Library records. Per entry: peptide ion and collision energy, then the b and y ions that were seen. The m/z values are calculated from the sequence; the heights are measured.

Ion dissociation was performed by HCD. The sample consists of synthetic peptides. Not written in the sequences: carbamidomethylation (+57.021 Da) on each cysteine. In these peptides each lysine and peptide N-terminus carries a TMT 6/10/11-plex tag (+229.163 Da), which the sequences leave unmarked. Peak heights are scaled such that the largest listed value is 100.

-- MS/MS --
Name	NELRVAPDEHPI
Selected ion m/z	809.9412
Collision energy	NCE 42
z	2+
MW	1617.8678
229.155, 100 <y2>
344.213, 13 <b1>
456.777, 5 <b6++>
473.256, 26 <b2>
505.303, 4 <b7++>
562.817, 88 <b8++>
586.340, 11 <b3>
627.338, 31 <b9++>
695.867, 7 <b10++>
742.441, 9 <b4>
841.509, 5 <b5>
912.546, 6 <b6>
1124.626, 66 <b8>
1253.669, 18 <b9>
1390.728, 4 <b10>

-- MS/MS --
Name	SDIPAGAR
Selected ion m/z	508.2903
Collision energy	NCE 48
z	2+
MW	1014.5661
175.119, 61 <y1>
246.156, 4 <y2>
303.178, 3 <y3>
317.202, 8 <b1>
374.215, 3 <y4>
432.229, 100 <b2>
471.267, 22 <y5>
545.313, 44 <b3>
584.352, 54 <y6>
642.366, 5 <b4>
699.378, 4 <y7>
713.403, 3 <b5>
770.425, 8 <b6>

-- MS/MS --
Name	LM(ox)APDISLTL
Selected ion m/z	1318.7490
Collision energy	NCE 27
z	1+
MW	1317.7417
343.254, 22 <b1>
490.290, 39 <b2>
561.327, 92 <b3>
658.380, 4 <b4>
758.429, 25 <y7>
773.406, 100 <b5>
829.467, 11 <y8>
886.491, 78 <b6>
973.523, 44 <b7>
976.502, 9 <y9>
1086.607, 63 <b8>
1187.654, 46 <b9>

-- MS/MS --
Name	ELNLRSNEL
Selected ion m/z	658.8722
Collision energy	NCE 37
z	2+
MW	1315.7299
132.102, 8 <y1>
261.145, 4 <y2>
359.213, 76 <b1>
375.187, 3 <y3>
428.266, 51 <b5++>
462.219, 2 <y4>
471.782, 11 <b6++>
472.297, 38 <b2>
528.804, 28 <b7++>
586.340, 100 <b3>
593.325, 81 <b8++>
618.321, 12 <y5>
699.424, 48 <b4>
731.405, 11 <y6>
845.448, 23 <y7>
942.557, 3 <b6>
958.532, 40 <y8>

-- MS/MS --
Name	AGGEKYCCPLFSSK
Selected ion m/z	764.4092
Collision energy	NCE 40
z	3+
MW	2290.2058
120.081, 12 <imm. F>
301.207, 35 <b1>
358.229, 14 <b2>
376.276, 75 <y1>
415.250, 11 <b3>
451.279, 27 <b5++>
463.308, 55 <y2>
532.811, 20 <b6++>
544.293, 38 <b4>
550.340, 100 <y3>
612.826, 41 <b7++>
692.841, 77 <b8++>
697.408, 92 <y4>
741.368, 13 <b9++>
797.910, 36 <b10++>
810.492, 27 <y5>
871.444, 7 <b11++>
874.467, 8 <y10++>
901.551, 14 <b5>
907.545, 84 <y6>
914.960, 5 <b12++>
938.989, 3 <y11++>
958.476, 4 <b13++>
967.499, 7 <y12++>
996.010, 11 <y13++>
1067.576, 65 <y7>
1224.645, 8 <b7>
1227.606, 22 <y8>
1384.675, 8 <b8>
1390.670, 10 <y9>
1594.812, 4 <b10>

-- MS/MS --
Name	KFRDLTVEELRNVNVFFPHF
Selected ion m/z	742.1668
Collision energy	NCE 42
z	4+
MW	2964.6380
166.086, 10 <y1>
303.145, 47 <y2>
400.198, 17 <y3>
445.802, 7 <b3++>
483.294, 5 <b8+++>
503.316, 20 <b4++>
526.308, 6 <b9+++>
587.428, 7 <b1>
616.037, 9 <b11+++>
654.051, 11 <b12+++>
687.074, 11 <b13+++>
724.437, 14 <b8++>
725.088, 100 <b14+++>
758.111, 22 <b15+++>
788.959, 27 <b9++>
807.134, 20 <b16+++>
845.501, 7 <b10++>
1087.128, 14 <b14++>
1136.662, 5 <b15++>